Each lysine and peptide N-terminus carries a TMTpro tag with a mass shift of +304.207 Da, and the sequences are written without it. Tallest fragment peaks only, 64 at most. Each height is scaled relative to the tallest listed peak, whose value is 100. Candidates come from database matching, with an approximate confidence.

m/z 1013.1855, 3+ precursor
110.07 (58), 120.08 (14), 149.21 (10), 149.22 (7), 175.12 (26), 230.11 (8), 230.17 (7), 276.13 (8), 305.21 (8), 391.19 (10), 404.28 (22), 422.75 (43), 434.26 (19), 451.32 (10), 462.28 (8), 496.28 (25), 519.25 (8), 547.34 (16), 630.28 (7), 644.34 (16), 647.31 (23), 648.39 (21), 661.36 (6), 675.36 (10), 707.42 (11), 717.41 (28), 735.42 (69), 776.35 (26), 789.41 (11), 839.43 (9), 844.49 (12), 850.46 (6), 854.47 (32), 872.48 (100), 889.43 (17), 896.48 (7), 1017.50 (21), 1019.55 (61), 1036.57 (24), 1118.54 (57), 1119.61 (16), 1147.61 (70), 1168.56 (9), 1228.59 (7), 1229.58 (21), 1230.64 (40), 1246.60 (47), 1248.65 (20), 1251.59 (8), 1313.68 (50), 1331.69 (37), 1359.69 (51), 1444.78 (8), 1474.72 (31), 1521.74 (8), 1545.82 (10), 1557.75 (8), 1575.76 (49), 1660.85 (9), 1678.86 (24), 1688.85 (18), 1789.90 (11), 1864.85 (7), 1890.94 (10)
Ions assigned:
m/z 110.07: H immonium
m/z 120.08: F immonium
m/z 175.12: y(1)
m/z 230.11: int. QT
m/z 276.13: int. FQ
m/z 305.21: cleaved tag
m/z 391.19: y(3)
m/z 434.26: b(1)
m/z 519.25: y(4)
m/z 547.34: b(2)
m/z 630.28: y(5)-NH3
m/z 647.31: y(5)
m/z 648.39: b(3)
m/z 675.36: b(9)++
m/z 707.42: a(4)
m/z 717.41: b(4)-H2O
m/z 735.42: b(4)
m/z 776.35: y(6)
m/z 844.49: a(5)
m/z 854.47: b(5)-H2O
m/z 872.48: b(5)
m/z 889.43: y(7)
m/z 896.48: b(13)++
m/z 1017.50: y(8)
m/z 1019.55: b(6)
m/z 1118.54: y(9)
m/z 1119.61: a(7)
m/z 1147.61: b(7)
m/z 1228.59: y(10)-H2O
m/z 1229.58: y(10)-NH3
m/z 1230.64: b(8)-H2O
m/z 1246.60: y(10)
m/z 1248.65: b(8)
m/z 1331.69: b(9)-H2O
m/z 1359.69: y(11)
m/z 1444.78: b(10)-H2O
m/z 1474.72: y(12)
m/z 1545.82: b(11)-H2O
m/z 1557.75: y(13)-H2O
m/z 1575.76: y(13)
m/z 1660.85: b(12)-H2O
m/z 1678.86: b(12)
m/z 1688.85: y(14)
m/z 1789.90: y(15)
m/z 1890.94: y(16)
Top hit: EITSHFQTTLTDIQTQIEQQSER, 99%
Mods: only the fixed ones
Formula: C123[13C]7H210N34[15N]2O47
Theoretical neutral mass: 3036.5325 Da
Explained intensity: 80%
Backbone bonds with an ion: 21 of 22
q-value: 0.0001
Protein match: Beta-taxilin (Txlnb, Q8VBT1)
Species: Mus musculus

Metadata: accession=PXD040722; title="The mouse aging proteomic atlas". Organism(s): Mus musculus. Recorded for this sample: strain: C57BL/6J; genotype: wild type; mixed in run: ages 6, 15, 24 and 30 months. Proteins were digested with trypsin. Which instrument? Orbitrap Fusion Lumos.